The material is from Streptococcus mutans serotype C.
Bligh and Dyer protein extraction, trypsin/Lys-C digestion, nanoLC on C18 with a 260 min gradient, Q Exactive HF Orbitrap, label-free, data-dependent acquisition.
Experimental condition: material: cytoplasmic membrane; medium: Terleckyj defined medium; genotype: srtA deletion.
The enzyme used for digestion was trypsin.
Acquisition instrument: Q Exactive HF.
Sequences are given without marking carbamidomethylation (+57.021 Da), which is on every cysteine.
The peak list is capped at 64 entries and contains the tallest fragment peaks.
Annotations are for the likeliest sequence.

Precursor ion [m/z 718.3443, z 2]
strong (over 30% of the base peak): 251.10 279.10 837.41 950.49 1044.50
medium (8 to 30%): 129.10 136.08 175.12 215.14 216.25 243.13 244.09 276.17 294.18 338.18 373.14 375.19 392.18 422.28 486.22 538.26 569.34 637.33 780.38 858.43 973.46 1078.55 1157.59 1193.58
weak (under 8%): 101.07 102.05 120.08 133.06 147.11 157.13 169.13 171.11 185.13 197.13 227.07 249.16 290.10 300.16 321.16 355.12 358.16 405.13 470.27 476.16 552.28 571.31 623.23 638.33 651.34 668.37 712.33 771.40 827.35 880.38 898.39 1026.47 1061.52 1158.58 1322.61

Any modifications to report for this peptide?
No, none to report.

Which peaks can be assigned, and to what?
m/z 120.08: imm. F
m/z 129.10: y1-H2O
m/z 136.08: imm. Y
m/z 147.11: y1
m/z 157.13: int(IA-CO)
m/z 185.13: int(IA)
m/z 251.10: a2
m/z 276.17: y2-H2O
m/z 279.10: b2
m/z 290.10: int(DSS)
m/z 294.18: y2
m/z 300.16: int(IAD)
m/z 392.18: b3
m/z 405.13: int(DSSD)
m/z 422.28: y3
m/z 569.34: y4
m/z 771.40: y6
m/z 858.43: y7
m/z 973.46: y8
m/z 1044.50: y9
m/z 1157.59: y10

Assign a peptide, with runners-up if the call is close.
DYIADSSDFKFK
Assignment confidence: 90%

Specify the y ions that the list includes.
y1, y2, y3, y4, y6, y7, y8, y9 and y10.

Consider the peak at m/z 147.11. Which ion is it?
Assignment for m/z 147.11: y1, i.e. the last residue (K), charge 1+.

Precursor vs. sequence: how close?
The error is +5.1 ppm, given a calculated m/z of 718.3406.